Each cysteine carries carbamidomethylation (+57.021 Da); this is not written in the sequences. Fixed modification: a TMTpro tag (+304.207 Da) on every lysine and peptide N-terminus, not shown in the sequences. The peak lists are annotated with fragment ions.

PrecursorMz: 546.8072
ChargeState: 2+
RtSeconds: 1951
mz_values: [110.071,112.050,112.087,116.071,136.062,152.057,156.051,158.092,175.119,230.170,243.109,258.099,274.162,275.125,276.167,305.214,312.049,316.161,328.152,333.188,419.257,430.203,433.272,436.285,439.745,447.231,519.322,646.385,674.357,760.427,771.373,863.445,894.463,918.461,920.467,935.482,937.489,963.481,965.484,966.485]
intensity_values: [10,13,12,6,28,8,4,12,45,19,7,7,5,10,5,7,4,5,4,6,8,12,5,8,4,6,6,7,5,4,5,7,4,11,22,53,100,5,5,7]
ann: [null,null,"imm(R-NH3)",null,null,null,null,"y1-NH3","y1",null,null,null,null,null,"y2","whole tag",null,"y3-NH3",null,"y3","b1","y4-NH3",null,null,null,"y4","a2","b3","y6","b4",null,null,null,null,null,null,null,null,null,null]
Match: NQVNGTR 0.99
Mods: only the fixed ones | Formula: C38[13C]7H78N14[15N]2O15 | Precursor error: -0.9 ppm | Matched intensity: 28% | From protein: Dual specificity calcium/calmodulin-dependent 3',5'-cyclic nucleotide phosphodiesterase 1C (PDE1C, Q14123) | Location: 574-580 | Taxon: Homo sapiens | Order not fixed by the main ion series: Q2-V3

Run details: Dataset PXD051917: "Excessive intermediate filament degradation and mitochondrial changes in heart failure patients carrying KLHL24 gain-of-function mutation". Origin (species): Homo sapiens. Proteins were digested with trypsin. Which instrument and fragmentation? Orbitrap Exploris 480 and HCD.